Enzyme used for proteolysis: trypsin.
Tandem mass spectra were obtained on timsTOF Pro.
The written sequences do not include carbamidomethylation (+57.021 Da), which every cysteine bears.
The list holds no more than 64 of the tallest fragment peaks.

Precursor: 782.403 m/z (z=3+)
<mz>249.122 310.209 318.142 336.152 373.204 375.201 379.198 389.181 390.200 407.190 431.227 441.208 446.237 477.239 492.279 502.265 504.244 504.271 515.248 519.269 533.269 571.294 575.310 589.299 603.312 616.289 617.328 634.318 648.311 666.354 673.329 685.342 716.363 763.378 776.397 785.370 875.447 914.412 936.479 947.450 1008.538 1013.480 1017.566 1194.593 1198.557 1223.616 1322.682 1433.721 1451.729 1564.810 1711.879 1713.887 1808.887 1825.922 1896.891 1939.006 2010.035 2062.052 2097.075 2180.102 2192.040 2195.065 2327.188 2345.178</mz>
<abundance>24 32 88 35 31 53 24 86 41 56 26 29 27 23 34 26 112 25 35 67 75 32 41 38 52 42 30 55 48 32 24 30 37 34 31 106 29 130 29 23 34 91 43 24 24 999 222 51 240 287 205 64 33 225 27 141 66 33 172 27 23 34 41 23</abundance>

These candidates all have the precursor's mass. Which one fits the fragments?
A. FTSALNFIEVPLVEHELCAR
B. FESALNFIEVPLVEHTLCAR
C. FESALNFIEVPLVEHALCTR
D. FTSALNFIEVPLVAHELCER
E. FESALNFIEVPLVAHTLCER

A, sequence FTSALNFIEVPLVEHELCAR. The b and y ions that match come to 18 for A, 2 for B, 1 for C, 15 for D and 0 for E.

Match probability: 99%
Peak assignments:
m/z 249.122: b2
m/z 310.209: internal-VPL
m/z 318.142: b3-H2O
m/z 336.152: b3
m/z 373.204: internal-TSAL
m/z 375.201: internal-LNF
m/z 379.198: a4
m/z 389.181: b4-H2O
m/z 390.200: internal-FIE
m/z 407.190: b4
m/z 446.237: internal-ALNF
m/z 502.265: b5-H2O
m/z 504.244: internal-NFIE
m/z 519.269: y4
m/z 603.312: y10-H2O++
m/z 634.318: b6
m/z 648.311: y5
m/z 763.378: b7-H2O
m/z 776.397: p-H2O+++
m/z 785.370: y6
m/z 914.412: y7
m/z 1013.480: y8
m/z 1223.616: y10
m/z 1322.682: y11
m/z 1433.721: y12-H2O
m/z 1451.729: y12
m/z 1564.810: y13
m/z 1711.879: y14
m/z 1825.922: y15
m/z 1939.006: y16
m/z 2010.035: y17
m/z 2097.075: y18
m/z 2180.102: y19-H2O
m/z 2345.178: p